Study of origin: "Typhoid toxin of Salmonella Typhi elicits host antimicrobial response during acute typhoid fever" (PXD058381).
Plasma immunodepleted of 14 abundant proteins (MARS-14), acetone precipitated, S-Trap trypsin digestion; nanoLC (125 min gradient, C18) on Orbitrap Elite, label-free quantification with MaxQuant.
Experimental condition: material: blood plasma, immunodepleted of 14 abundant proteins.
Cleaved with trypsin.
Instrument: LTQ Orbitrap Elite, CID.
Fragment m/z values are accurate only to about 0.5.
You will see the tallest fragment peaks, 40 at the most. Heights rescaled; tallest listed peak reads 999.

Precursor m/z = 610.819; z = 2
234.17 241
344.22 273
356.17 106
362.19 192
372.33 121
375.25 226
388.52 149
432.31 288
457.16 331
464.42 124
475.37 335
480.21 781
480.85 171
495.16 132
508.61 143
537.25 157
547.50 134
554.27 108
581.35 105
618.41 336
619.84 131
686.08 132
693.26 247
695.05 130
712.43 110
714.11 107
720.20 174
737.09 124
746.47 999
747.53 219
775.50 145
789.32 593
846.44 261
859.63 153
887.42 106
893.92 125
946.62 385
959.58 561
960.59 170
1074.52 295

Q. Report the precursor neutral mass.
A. 1219.623 Da = 2 × (m/z − 1.00728).

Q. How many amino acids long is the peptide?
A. 10 amino acid residues.

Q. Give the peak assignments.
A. 375.25 y3, 432.31 y4, 618.41 y5, 746.47 y6, 859.63 y7, 946.62 y8, 547.50 y9^2, 362.19 b3, 475.37 b4, 789.32 b6, 846.44 b7, 1074.52 b9, 344.22 b3-H2O, 747.53 y6 M+1

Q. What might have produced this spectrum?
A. (+27.99)-VFSLQWGEVK
How sure: 90%
Next best: nothing close

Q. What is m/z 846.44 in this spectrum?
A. m/z 846.44 is assigned as b7, that is, the first 7 residues (VFSLQWG), charge 1+.

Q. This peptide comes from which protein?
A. Complement factor I (CFI, P05156), residues 481 to 490.

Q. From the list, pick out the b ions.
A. b3, b4, b6, b7 and b9.

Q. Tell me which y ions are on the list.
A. y3, y4, y5, y6, y7, y8 and y9.